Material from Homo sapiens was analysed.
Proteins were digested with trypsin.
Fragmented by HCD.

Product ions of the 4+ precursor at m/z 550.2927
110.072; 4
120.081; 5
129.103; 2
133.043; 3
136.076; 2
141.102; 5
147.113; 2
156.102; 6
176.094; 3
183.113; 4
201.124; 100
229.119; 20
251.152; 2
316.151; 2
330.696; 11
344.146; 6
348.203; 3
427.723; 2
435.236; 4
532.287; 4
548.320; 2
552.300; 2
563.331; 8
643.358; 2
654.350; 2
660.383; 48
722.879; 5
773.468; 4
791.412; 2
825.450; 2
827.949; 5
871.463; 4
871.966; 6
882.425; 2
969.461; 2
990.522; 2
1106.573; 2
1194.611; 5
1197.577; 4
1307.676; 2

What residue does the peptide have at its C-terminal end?
K (lysine).

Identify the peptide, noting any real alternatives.
DIDLSPIHIGFGC[Carbamidomethyl]IPPRYK [confident]

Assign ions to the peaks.
110.072 imm(H)
120.081 imm(F)
129.103 y1-H2O
133.043 imm(C(cam))
136.076 imm(Y)
147.113 y1
201.124 a2
229.119 b2
251.152 int IH
316.151 a3
330.696 y5²⁺
344.146 b3
348.203 int PIH
435.236 int SPIH
552.300 y14³⁺
563.331 y4
643.358 y5-NH3
654.350 y11²⁺
660.383 y5
722.879 y12²⁺
773.468 y6
827.949 y14²⁺
871.463 y15²⁺
871.966 y15²⁺ M+1
990.522 y8
1194.611 y10